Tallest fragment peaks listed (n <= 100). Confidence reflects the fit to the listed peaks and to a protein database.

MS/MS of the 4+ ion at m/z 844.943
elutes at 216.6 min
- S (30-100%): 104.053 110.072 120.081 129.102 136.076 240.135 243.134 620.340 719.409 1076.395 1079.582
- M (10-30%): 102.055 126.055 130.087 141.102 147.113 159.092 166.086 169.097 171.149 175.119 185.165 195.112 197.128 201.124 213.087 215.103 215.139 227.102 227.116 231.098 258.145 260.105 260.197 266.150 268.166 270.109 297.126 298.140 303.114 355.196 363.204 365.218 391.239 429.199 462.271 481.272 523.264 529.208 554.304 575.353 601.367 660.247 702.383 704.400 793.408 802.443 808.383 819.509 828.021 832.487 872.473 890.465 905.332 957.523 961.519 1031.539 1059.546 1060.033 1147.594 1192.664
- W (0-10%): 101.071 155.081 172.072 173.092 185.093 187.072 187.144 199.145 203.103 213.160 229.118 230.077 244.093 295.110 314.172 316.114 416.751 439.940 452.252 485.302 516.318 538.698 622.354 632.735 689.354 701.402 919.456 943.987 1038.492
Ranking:
1. KEPPPAVLEADLTEGDLANSHLPSEVLYMLK - secure, 99%
Theoretical neutral mass: 3375.7272 Da
Share of listed intensity explained: 51%
Bond coverage: 15 of 30
Source protein: Patatin-like phospholipase domain-containing protein 6 (PNPLA6, Q8IY17)
Protein positions: 161-191
Species: Homo sapiens
Residues whose order the peaks leave open: K1-E2, P5-A6, A10-D11, L12-E14, G15-H21, P23-L27
Assignments: 102.06 is imm(E); 104.05 is imm(M); 110.07 is imm(H); 129.10 is y1-H2O; 130.09 is y1-NH3; 136.08 is imm(Y); 147.11 is y1; 169.10 is b3-H2O^2; 240.14 is b2-H2O; 258.15 is b2; 260.20 is y2; 266.15 is b5-H2O^2; 268.17 is int. PAV; 314.17 is int. LEA; 316.11 is int. EAD; 355.20 is b3; 363.20 is int. PPPA; 365.22 is int. PPAV; 391.24 is y3; 416.75 is b8^2; 429.20 is int. LEAD; 452.25 is b4; 462.27 is int. PPPAV; 481.27 is b9^2; 554.30 is y4; 575.35 is int. PPPAVL; 620.34 is b6; 689.35 is int. PSEVLY; 701.40 is b7-H2O; 702.38 is b7-NH3; 719.41 is b7; 832.49 is b8; 943.99 is y17^2; 1079.58 is y9; 1147.59 is b11; 1192.66 is y10

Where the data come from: Organism: Homo sapiens. Experimental condition: strain: HUVEC (primary human umbilical vein endothelial cells); material: endothelial cells; treatment: interleukin 1-beta; extract: cytoplasmic fraction; method: Q Exactive, data-dependent acquisition, label-free. Digestion protease: trypsin. The spectra were recorded with HCD fragmentation.